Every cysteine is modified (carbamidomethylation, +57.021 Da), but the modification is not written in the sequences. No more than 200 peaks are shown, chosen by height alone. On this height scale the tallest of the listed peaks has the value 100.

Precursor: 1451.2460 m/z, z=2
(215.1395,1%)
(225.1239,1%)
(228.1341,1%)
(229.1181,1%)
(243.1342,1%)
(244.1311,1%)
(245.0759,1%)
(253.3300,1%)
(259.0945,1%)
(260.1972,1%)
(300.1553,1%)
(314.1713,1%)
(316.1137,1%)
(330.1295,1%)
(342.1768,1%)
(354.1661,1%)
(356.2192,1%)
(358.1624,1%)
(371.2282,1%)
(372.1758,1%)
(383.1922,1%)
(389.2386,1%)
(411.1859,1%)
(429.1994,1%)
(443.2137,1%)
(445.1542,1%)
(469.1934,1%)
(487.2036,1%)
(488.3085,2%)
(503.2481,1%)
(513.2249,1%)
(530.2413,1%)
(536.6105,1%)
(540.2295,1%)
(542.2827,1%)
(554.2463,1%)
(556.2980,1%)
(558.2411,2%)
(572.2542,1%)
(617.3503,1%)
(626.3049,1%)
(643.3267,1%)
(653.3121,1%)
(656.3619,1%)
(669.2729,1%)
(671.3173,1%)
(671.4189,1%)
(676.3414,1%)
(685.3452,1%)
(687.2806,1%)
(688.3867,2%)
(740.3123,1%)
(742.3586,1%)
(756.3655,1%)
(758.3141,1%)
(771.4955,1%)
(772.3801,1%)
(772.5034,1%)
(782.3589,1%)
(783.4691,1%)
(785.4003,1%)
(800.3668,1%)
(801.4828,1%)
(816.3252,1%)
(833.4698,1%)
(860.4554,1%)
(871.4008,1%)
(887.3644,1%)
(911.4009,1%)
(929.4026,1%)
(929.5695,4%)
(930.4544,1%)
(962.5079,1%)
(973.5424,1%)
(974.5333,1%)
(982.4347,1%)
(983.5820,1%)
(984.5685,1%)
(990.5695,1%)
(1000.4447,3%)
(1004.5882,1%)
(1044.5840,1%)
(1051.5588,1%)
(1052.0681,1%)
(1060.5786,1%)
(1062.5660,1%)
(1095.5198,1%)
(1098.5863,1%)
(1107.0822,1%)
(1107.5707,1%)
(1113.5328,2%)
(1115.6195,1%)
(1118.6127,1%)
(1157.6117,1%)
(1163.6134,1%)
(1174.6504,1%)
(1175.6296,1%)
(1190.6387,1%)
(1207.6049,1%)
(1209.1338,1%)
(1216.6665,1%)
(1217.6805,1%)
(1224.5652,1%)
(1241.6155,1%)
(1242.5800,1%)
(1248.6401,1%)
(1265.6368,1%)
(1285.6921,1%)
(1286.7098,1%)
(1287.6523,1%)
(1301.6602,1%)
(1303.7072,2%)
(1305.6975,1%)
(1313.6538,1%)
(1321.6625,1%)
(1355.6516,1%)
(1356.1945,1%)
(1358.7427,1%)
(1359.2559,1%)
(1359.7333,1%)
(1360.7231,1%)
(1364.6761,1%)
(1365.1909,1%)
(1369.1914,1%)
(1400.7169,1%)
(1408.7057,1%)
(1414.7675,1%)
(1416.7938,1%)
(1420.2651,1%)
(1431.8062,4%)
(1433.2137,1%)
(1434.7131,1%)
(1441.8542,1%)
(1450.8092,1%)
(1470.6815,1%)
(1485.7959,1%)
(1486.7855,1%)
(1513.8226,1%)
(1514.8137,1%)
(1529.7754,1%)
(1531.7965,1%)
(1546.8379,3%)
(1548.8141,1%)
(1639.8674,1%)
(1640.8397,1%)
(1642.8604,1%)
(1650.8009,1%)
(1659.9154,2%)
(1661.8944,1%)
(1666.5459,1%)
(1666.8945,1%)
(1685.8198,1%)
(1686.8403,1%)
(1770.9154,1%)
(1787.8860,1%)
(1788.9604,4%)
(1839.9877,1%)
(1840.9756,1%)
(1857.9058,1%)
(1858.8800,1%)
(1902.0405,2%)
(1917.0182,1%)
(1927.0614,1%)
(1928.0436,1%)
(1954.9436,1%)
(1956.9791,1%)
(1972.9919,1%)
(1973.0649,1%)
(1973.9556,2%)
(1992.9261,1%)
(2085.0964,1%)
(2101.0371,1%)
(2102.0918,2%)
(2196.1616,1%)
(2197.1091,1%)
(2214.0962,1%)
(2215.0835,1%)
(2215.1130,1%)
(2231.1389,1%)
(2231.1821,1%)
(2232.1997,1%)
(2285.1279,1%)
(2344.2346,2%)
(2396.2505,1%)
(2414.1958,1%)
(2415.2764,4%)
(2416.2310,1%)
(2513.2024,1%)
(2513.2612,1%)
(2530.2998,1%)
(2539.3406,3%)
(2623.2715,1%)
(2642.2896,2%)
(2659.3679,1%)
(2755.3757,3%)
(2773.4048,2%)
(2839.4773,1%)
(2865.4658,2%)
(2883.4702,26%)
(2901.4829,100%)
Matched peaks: 260.1972 = y2; 389.2386 = y3; 488.3085 = y4; 617.3503 = y5; 688.3867 = y6; 929.5695 = y8; 1044.5840 = y9; 1115.6195 = y10; 1216.6665 = y11; 1303.7072 = y12; 1431.8062 = y13; 1546.8379 = y14; 1659.9154 = y15; 1788.9604 = y16; 1902.0405 = y17; 1973.0649 = y18; 1051.5588 = y19^2+; 2231.1821 = y20; 2344.2346 = y21; 2415.2764 = y22; 2530.2998 = y23; 2659.3679 = y24; 243.1342 = b2; 372.1758 = b3; 487.2036 = b4; 558.2411 = b5; 671.3173 = b6; 800.3668 = b7; 929.4026 = b8; 1000.4447 = b9; 1113.5328 = b10; 1242.5800 = b11; 1355.6516 = b12; 1470.6815 = b13; 1685.8198 = b15; 1857.9058 = b17; 2101.0371 = b19; 2214.0962 = b20; 2285.1279 = b21; 2414.1958 = b22; 1207.6049 = b22^2+; 2513.2612 = b23; 2642.2896 = b24; 1321.6625 = b24^2+; 2755.3757 = b25; 371.2282 = y3-H2O; 783.4691 = y7-H2O; 1285.6921 = y12-H2O; 1414.7675 = y13-NH3; 2085.0964 = y19-NH3; 1107.0822 = y20-H2O^2+; 1163.6134 = y21-H2O^2+; 225.1239 = b2-H2O; 354.1661 = b3-H2O; 469.1934 = b4-H2O; 540.2295 = b5-H2O; 653.3121 = b6-H2O; 782.3589 = b7-H2O; 911.4009 = b8-H2O; 982.4347 = b9-H2O; 1095.5198 = b10-H2O; 1224.5652 = b11-H2O; 1369.1914 = b25-H2O^2+; 215.1395 = a2; 530.2413 = a5; 643.3267 = a6; 2901.4829 = precursor; 300.1553 = DAL internal; 314.1713 = ALE internal; 316.1137 = EDA internal; 330.1295 = EEA internal; 356.2192 = IEL internal; 358.1624 = LED internal; 429.1994 = LEDA internal; 443.2137 = ALEE internal; 1052.0681 = y19^2+ iso1; 1217.6805 = y11 iso1; 2215.0835 = b20 iso1; 2215.1130 = b20 iso1; 2232.1997 = y20 iso1
Putative peptide: ELEDALEEAIELDKSTADKLAEVELK
Estimated probability: 0.99
Mods: none | Chemical formula: C125H209N29O49 | Theoretical neutral mass: 2900.4754 Da | Share of listed intensity explained: 71% | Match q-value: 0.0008 | Protein match: Tropomyosin (NEMVEDRAFT_v1g210012, A7SC63) | Residues: 107-132 | Precursor neutral mass: 2900.477 Da | Order not fixed by the main ion series: E1-L2

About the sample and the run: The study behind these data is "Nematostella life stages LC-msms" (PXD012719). Sample species: Nematostella vectensis. Digestion was done with trypsin. Data were collected on Q Exactive. Charge deconvolution was applied to those fragments whose charge was readable.